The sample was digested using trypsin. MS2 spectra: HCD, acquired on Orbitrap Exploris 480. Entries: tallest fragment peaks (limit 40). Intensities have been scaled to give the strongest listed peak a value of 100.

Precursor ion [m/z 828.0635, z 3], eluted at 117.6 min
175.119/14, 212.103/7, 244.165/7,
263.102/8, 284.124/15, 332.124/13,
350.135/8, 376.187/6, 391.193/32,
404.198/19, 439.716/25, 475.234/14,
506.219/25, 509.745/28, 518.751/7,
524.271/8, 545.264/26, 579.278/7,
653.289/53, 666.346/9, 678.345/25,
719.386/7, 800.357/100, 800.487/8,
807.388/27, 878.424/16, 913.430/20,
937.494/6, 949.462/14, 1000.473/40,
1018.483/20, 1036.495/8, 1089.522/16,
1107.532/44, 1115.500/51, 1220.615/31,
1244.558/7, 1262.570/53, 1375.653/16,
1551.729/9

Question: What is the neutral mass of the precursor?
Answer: Computed: 2481.169 Da. Method: (m/z − 1.00728) × 3.

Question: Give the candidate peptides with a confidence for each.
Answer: PGEPPTVEAASALFDSLFFDSER (prob. 99%)

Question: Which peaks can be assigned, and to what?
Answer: y6+ 800.357; y5+ 653.289; y10+ 1262.570; y9+ 1115.500; b12+ 1107.532; y8+ 1000.473; y3+ 391.193; b13+ 1220.615; b8+ 807.388; b7+ 678.345; y4+ 506.219; b11-H2O+ 1018.483; b9+ 878.424; y11+ 1375.653; b12-H2O+ 1089.522; b3+ 284.124; b10+ 949.462; y1+ 175.119; int FDS-H2O 332.124; b16-H2O+ 1551.729; int FD 263.102; b11+ 1036.495; int FDS 350.135; int PPTVE 524.271; b6+ 579.278; y10-H2O+ 1244.558; int LFD 376.187

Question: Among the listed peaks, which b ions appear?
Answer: b3, b6, b7, b8, b9, b10, b11, b12 and b13.

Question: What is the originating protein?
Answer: DNA-directed RNA polymerase subunit beta (rpoB, A1B015), residues 396 to 418.